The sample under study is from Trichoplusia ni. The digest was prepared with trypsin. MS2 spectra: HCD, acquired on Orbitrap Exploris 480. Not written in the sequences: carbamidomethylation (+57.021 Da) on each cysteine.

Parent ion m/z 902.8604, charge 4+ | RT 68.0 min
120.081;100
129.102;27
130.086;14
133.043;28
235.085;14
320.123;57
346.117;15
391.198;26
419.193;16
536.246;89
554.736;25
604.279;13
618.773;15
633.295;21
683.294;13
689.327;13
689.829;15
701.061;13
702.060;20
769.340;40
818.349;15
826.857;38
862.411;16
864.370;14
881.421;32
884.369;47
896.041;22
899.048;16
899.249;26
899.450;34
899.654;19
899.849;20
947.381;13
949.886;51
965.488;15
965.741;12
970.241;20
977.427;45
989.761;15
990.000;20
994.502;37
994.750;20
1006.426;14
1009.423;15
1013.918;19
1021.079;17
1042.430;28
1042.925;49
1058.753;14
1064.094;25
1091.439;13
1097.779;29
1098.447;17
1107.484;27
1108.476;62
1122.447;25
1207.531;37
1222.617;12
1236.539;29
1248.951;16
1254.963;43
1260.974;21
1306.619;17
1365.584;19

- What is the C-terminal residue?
  Lysine, i.e. K.

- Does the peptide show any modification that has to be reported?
  Yes. What should be reported: deamidation on N1.

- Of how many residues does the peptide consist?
  It contains 31 residues.

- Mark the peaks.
  977.43 y8, 1108.48 y9 +M, 554.74 y9++, 1207.53 y10 +V, 604.28 y10++, 1306.62 y11 +V, 689.33 y12++ +A, 769.34 y13++ +C, 826.86 y14++ +D, 884.37 y15++ +D, 949.89 y16++ +M, 1013.92 y17++ +Q, 1042.43 y18++ +G, 1122.45 y19++ +C, 1021.08 y26+++, 1064.09 y27+++ +E, 320.12 b3 +N[+0.9840]GF, 419.19 b4 +V, 864.37 b7 +ECR, 1107.48 b10 +SGV, 1236.54 b11 +E, 618.77 b11++, 1365.58 b12 +E, 683.29 b12++, 129.10 y1-H2O, 130.09 y1-NH3, 1091.44 y9-NH3, 818.35 y14-NH3++, 391.20 a4, 346.12 int. CGQ, 120.08 imm. F, 133.04 imm. C(cam), 689.83 y12++ isotope, 1042.93 y18++ isotope

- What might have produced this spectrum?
  N[+0.9840]GFVECRSGVEECGQMDDCAVVMPREGCCAK (confidence 85%); alternatively other (confidence 15%)